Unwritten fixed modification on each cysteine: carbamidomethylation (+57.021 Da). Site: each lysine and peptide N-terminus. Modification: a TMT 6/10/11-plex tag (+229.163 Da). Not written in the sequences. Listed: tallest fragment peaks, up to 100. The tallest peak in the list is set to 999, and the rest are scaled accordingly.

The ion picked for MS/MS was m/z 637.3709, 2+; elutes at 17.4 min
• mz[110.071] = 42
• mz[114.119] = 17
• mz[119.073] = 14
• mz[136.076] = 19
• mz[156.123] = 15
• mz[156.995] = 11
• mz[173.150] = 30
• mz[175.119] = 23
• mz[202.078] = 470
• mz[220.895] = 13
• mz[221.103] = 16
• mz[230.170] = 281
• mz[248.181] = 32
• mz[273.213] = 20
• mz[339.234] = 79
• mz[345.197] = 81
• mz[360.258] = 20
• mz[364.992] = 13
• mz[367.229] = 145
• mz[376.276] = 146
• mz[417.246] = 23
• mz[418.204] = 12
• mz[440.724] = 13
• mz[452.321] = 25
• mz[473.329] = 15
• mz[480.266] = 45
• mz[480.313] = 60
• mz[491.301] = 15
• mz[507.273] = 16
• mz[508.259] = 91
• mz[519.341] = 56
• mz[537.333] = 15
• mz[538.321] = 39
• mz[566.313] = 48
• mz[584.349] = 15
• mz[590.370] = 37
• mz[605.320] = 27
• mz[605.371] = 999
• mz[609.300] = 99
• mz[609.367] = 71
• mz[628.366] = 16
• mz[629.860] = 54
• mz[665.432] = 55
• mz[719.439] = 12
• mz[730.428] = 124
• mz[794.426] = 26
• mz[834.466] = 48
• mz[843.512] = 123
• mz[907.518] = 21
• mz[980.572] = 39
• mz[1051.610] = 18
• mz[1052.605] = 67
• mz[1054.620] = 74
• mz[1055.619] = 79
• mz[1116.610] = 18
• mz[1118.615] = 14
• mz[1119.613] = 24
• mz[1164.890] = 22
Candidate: HLGM(ox)VDK
Confidence: 0.99
Modified residues: oxidation on M4
Chemical formula: C50[13C]8H98N12[15N]2O15S
Calculated monoisotopic mass: 1272.7266 Da
Error: +0.5 ppm
Order not fixed by the main ion series: none
Identified fragments:
  110.07 Imm-H
  230.17 intact tag
  339.23 a1
  367.23 b1
  376.28 y1
  440.72 b6-H2O++
  452.32 a2
  480.31 b2
  491.30 y2
  537.33 b3
  590.37 y3
  605.37 prec-CH4SO++
  628.37 prec-H2O++
  719.44 b5-CH4SO
  730.43 y5-CH4SO
  794.43 y5
  834.47 b6-CH4SO
  843.51 y6-CH4SO
  907.52 y6

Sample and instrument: Sample source (organism): Chryseobacterium sp. P567. The sample: strain: WX1; material: cells; time: 24 h; medium: doxycycline degradation medium. The digesting enzyme was trypsin. The instrument was Orbitrap Exploris 480, and the fragmentation method was HCD.